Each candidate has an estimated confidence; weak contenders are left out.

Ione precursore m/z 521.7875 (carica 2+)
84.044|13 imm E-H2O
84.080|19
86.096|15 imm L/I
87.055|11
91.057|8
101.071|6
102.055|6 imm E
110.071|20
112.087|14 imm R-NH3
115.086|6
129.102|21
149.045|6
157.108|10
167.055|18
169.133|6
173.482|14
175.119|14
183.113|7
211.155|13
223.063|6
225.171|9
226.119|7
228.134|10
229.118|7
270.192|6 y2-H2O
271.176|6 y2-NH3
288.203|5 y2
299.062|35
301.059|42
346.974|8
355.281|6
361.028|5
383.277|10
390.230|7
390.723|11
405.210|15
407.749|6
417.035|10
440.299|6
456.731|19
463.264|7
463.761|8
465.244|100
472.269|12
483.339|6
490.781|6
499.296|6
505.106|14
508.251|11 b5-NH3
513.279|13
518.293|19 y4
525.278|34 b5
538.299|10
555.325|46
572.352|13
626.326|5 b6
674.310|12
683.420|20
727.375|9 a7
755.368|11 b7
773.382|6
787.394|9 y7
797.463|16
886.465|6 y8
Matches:
- RVGPDTERI: 0.99
Formula: C43H75N15O15 | Share of listed intensity explained: 20% | Bond coverage: 5 of 8 | Protein: Ubiquitin-like modifier-activating enzyme 1 (UBA1, P22314) | Position in protein: 551-559 | Neutral mass: 1041.560 Da

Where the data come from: The sample was prepared from Homo sapiens. A protease was not used on the sample before the peptides were measured. Note that the data were acquired on Orbitrap Fusion with HCD fragmentation.